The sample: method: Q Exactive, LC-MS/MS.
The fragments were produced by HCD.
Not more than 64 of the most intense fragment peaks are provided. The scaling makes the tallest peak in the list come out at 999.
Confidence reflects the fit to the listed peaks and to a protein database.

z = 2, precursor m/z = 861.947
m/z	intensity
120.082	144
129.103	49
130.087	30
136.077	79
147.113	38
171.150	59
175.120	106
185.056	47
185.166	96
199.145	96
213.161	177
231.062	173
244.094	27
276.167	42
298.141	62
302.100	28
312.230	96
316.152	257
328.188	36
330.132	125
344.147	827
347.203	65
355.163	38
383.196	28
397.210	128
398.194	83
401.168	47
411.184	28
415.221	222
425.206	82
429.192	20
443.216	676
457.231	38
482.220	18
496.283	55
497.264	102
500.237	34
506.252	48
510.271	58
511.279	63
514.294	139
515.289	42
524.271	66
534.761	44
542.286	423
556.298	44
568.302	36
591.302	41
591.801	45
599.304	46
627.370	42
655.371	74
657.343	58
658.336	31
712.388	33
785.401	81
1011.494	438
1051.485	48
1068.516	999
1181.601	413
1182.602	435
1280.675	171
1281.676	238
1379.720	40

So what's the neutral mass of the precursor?
That works out to 1721.879 Da: (m/z − 1.00728) × 2.

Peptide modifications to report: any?
Yes, the peptide bears deamidation on N1.

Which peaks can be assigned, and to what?
175.120,y1
276.167,y2
347.203,y3
510.271,y4
657.343,y5
785.401,y6
1011.494,y8
506.252,y8 2+
1068.516,y9
534.761,y9 2+
1181.601,y10
591.302,y10 2+
1280.675,y11
1379.720,y12
231.062,b2
344.147,b3
443.216,b4
542.286,b5
655.371,b6
712.388,b7
1051.485,y9-NH3
425.206,b4-H2O
524.271,b5-H2O
316.152,a3
415.221,a4
514.294,a5
627.370,a6
171.150,VV-CO internal
185.166,IV-CO internal
199.145,VV internal
213.161,IV internal
312.230,IVV internal
328.188,DIV internal
355.163,PEQ internal
397.210,LGPE internal
120.082,immonium F
136.077,immonium Y
591.801,y10 2+ 13C
1182.602,y10 13C
1281.676,y11 13C

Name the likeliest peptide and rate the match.
N(deam)DIVVLGPEQFYATR (99%)

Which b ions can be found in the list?
b2, b3, b4, b5, b6 and b7.

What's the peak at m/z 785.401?
m/z 785.401 = y6; the last 6 residues (QFYATR), charge 1+.

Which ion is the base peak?
m/z 1068.516 = y9; the last 9 residues (GPEQFYATR), charge 1+.